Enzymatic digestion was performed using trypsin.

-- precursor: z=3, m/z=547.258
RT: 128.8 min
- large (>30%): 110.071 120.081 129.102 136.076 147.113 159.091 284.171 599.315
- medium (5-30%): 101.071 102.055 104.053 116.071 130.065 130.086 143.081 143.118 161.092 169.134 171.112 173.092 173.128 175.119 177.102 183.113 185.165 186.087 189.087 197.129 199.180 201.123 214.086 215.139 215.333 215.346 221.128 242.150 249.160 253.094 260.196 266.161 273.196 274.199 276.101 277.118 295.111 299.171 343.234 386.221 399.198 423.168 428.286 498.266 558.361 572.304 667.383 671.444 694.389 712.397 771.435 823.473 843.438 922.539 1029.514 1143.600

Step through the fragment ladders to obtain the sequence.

With m/z 547.258 and charge 3+, the precursor has a neutral mass of 1638.752 Da.

The y series is read from the C-terminus and starts from water plus a proton (19.018):
y1 147.113: +128.095 = K
y2 284.171: +137.058 = H
y3 399.198: +115.027 = D
y4 498.266: +99.068 = V
y5 599.315: +101.049 = T
y6 712.397: +113.082 = L/I
y7 843.438: +131.041 = M
y8 1029.514: +186.076 = W
Difference between MH+ and the last y ion: 610.25 = a gap, not read here

Together the steps give [610.25 Da]WMLTVDHK, with each open stretch written as its mass. Each L may be isoleucine.

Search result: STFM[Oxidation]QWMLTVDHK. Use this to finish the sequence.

STFM[Oxidation]Q accounts for the 610.25 gap (calc. 610.242).
The whole peptide comes to 1638.753 Da, against 1638.752 measured.

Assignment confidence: very strong
Peak annotations: 101.071 imm(Q) | 104.053 imm(M) | 110.071 imm(H) | 120.081 imm(F) | 129.102 y1-H2O | 130.086 y1-NH3 | 147.113 y1 | 159.091 imm(W) | 161.092 a2 | 173.128 int TV-CO | 183.113 int TV-H2O | 189.087 b2 | 197.129 int LT-H2O | 201.123 int TV | 215.139 int LT | 253.094 int DH | 266.161 y2-H2O | 276.101 int M[Oxidation]Q | 284.171 y2 | 295.111 int FM[Oxidation] | 399.198 y3 | 423.168 int FM[Oxidation]Q | 498.266 y4 | 599.315 y5 | 694.389 y6-H2O | 712.397 y6 | 843.438 y7 | 1029.514 y8